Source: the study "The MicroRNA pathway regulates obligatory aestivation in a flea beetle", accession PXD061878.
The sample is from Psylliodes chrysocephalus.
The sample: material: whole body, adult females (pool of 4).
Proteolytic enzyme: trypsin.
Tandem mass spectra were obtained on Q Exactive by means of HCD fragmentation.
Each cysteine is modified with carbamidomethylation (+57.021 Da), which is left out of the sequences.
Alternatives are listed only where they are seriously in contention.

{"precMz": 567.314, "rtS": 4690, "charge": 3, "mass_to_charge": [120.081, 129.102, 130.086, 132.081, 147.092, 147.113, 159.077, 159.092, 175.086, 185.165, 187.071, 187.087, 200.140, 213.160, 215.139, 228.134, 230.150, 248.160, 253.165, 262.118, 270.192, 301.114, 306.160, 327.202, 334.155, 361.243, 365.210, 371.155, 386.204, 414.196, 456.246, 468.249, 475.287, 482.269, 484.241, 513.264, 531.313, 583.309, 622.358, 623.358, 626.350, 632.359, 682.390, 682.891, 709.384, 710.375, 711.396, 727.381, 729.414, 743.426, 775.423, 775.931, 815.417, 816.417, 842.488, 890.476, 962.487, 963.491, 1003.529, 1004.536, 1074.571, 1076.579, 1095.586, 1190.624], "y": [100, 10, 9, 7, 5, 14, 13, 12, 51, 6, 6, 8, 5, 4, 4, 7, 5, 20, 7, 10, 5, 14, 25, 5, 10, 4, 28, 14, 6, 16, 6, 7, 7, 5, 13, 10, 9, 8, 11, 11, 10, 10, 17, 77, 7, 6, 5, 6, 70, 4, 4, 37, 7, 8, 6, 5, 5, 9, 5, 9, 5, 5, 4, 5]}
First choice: DANIVITMLPTGDIVK
Est. probability: 99%
Alternatives: n/a
Elemental formula: C75H130N18O24S
Monoisotopic mass: 1698.9226 Da
Share of listed intensity explained: 34%
Bonds covered: 9 of 15
Source protein: 3-hydroxyisobutyrate dehydrogenase (PSYICH_LOCUS6988, A0A9P0GDR8)
Interpreted peaks:
y1-H2O 129.102
y1-NH3 130.086
y1 147.113
a2 159.077
b2 187.071
b3 301.114
internal NIV 327.202
y7²⁺ 365.210
internal PTGD 371.155
a4 386.204
b4 414.196
internal PTGDI 484.241
b5 513.264
y5 531.313
internal PTGDIV 583.309
b6 626.350
y6 632.359
b7-H2O 709.384
b7-NH3 710.375
y7-H2O 711.396
y7 729.414
Probable co-eluting peptide: FWLRPDFIFNLTK (3+, m/z 566.31): y2 248.160, b2 334.155, y3 361.243, y4 475.287, y5 622.358, b6 815.417, b7 962.487